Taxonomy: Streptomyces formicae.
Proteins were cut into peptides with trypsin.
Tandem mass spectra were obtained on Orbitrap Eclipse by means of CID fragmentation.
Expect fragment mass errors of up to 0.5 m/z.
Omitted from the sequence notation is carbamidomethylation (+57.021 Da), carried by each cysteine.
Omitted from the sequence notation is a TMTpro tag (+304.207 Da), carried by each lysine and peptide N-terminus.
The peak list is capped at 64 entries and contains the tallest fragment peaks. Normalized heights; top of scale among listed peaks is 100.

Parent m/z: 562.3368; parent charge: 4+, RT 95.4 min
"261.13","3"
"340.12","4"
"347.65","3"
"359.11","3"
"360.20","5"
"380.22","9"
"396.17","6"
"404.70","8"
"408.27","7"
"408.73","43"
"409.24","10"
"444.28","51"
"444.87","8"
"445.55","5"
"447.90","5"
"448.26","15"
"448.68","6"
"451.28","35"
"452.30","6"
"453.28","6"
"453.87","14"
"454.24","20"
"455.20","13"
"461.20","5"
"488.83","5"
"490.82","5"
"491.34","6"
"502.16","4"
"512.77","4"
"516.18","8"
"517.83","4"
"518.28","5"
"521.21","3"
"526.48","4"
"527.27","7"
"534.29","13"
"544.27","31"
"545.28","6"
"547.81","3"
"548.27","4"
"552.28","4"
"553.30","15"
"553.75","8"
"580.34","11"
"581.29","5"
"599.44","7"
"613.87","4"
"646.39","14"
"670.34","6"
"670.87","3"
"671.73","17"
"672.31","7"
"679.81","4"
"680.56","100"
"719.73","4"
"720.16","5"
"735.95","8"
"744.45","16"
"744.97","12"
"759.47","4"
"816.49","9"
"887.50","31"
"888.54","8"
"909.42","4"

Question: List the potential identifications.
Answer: LLDLGAPEIIVNNEK (99%)

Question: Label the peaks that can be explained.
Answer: b4++ 380.22; y4++ 404.70; b5++ 408.73; b6++ 444.28; y1 451.28; y1 M+1 452.30; y5++ 454.24; y2 580.34; y2 M+1 581.29; b9++ 613.87; b3 646.39; b10++ 670.34; y9++ 680.56; y11++ 744.45; b4 759.47; b5 816.49; b6 887.50; b6 M+1 888.54

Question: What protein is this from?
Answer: DNA-directed RNA polymerase subunit beta' (rpoC, A0ABY3WDV2), residues 357 to 371.

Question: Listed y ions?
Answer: y1, y2, y4, y5, y9 and y11.